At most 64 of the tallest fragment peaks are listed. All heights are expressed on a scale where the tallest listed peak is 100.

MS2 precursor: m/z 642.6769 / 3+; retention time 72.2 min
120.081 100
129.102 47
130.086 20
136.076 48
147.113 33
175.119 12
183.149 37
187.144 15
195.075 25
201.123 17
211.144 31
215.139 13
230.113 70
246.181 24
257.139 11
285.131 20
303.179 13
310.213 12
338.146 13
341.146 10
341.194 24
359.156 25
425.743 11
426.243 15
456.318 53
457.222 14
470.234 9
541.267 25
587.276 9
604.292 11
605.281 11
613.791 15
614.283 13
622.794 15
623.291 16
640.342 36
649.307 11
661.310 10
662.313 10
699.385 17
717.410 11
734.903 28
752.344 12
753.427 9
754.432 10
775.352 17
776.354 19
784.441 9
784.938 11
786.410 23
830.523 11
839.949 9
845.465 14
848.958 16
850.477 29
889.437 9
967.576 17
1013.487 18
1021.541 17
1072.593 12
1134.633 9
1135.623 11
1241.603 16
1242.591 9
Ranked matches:
1. TQEVAGMELHQFVPLVK (prob. 99%)
Mods: none
Calculated mass: 1925.0081 Da
Mass error: +0.4 ppm
Bonds covered: 8 of 16
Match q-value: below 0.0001
Species: Dicentrarchus labrax
Observed mass: 1925.009 Da
Order not shown by the fragments: T1-Q2, G6-L9, H10-V13, P14-L15
Matched peaks: [(120.081, "Imm-F"), (129.102, "y1-H2O"), (130.086, "y1-NH3"), (147.113, "y1"), (230.113, "b2"), (246.181, "y2"), (310.213, "internal VPL"), (341.146, "b3-H2O"), (359.156, "b3"), (456.318, "y4"), (699.385, "y12++"), (734.903, "y13++"), (784.441, "y14++"), (784.938, "y14++ isotope"), (839.949, "y15-H2O++"), (848.958, "y15++"), (967.576, "y8")]

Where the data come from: Organism of origin: Dicentrarchus labrax. Conditions of this sample: material: blood serum. Cleaved with trypsin. Instrument = Orbitrap Exploris 480.